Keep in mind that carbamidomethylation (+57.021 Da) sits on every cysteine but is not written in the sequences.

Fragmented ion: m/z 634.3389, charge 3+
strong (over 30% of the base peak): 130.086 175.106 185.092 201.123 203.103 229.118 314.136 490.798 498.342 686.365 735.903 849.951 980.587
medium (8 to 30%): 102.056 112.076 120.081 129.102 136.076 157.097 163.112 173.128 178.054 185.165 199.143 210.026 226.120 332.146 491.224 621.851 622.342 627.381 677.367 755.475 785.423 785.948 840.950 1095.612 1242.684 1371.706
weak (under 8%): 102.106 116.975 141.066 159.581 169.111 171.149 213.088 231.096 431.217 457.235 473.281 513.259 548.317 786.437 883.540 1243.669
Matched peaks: 102.06: immonium E, 120.08: immonium F, 171.15: VV-CO internal, 175.11: a2, 185.09: b2-H2O, 199.14: VV internal, 201.12: EV-CO internal, 203.10: b2, 213.09: DP internal, 226.12: PQ internal, 229.12: EV internal, 231.10: TE internal, 314.14: b3-H2O, 332.15: b3, 431.22: b4, 490.80: y8++, 498.34: y4, 548.32: y9++, 621.85: y10++, 627.38: y5, 677.37: y11-H2O++, 686.37: y11++, 735.90: y12++, 755.48: y6, 785.42: y13++, 840.95: y14-H2O++, 849.95: y14++, 883.54: y7, 980.59: y8, 1095.61: y9, 1242.68: y10, 1371.71: y11
Putative IDs:
#1 TTEVVEFDPQKEPLLR (prob. 0.99)
Modifications: none; Theoretical neutral mass: 1899.9942 Da; Mass error: +0.4 ppm; Share of listed intensity explained: 75%; Cleavages seen: 11 of 15

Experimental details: Digestion enzyme: trypsin. Measured on Q Exactive (HCD).